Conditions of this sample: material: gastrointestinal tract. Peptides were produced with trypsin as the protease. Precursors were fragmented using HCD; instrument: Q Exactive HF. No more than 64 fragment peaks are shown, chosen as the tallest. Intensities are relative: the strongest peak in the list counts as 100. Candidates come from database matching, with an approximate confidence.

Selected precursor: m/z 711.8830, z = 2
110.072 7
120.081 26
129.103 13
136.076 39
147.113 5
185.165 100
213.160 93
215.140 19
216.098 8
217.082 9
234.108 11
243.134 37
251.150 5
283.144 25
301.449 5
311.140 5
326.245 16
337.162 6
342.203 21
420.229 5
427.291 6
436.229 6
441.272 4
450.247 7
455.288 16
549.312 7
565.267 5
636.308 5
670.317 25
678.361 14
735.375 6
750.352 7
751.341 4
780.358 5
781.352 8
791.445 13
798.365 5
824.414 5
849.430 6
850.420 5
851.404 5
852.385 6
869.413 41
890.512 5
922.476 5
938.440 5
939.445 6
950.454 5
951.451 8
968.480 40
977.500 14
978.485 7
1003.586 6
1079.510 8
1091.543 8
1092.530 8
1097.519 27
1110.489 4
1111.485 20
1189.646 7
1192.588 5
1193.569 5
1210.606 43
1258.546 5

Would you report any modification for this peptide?
None.

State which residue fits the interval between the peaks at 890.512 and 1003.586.
Observed 113.074, residue mass 113.084, matched to leucine or isoleucine (L/I).

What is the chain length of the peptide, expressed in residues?
Residue count: 13.

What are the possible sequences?
LVLEVAQHLGENT
Match confidence: confident, 99%
Lower-ranked matches: nothing close

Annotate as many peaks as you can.
110.072: Imm-H
185.165: a2
213.160: b2
215.140: int(LE-CO)
216.098: y2-H2O
217.082: y2-NH3
234.108: y2
243.134: int(LE)
251.150: int(HL)
326.245: b3
337.162: int(AQH)
342.203: int(VLE)
427.291: a4
436.229: int(VAQH)
441.272: int(VLEV)
450.247: int(AQHL)
455.288: b4
670.317: y6
780.358: y7-H2O
781.352: y7-NH3
798.365: y7
851.404: y8-H2O
852.385: y8-NH3
869.413: y8
890.512: b8
950.454: y9-H2O
951.451: y9-NH3
968.480: y9
1003.586: b9
1079.510: y10-H2O
1097.519: y10
1189.646: b11
1192.588: y11-H2O
1193.569: y11-NH3
1210.606: y11